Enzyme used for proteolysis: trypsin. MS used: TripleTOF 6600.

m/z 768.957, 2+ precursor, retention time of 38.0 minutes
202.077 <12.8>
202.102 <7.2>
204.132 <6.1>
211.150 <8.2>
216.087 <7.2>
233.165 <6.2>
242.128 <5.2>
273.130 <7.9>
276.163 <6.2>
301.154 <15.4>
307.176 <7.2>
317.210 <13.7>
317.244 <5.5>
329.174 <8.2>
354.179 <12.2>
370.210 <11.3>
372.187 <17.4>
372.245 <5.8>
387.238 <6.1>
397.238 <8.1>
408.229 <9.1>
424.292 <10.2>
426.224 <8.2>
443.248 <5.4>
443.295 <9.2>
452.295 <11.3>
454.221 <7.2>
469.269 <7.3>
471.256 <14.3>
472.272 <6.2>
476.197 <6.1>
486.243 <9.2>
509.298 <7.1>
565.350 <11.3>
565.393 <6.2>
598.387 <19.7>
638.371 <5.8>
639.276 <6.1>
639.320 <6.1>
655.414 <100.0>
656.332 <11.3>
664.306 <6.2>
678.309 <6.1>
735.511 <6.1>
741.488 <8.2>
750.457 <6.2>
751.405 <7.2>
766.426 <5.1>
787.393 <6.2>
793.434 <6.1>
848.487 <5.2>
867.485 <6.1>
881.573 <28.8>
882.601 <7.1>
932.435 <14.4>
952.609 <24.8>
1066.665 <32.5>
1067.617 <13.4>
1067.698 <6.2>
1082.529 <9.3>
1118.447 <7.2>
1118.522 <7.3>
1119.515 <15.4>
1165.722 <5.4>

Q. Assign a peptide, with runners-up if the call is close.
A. AVSNVNAIIGPALIGK
Posterior probability: 99%

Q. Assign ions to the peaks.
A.
202.077  internal SN
204.132  y2
317.210  y3
354.179  b4-H2O
372.187  b4
454.221  b5-NH3
471.256  b5
598.387  y6
638.371  y7-NH3
639.320  b7-NH3
655.414  y7
656.332  b7
751.405  b8-H2O
881.573  y9
952.609  y10
1066.665  y11
1165.722  y12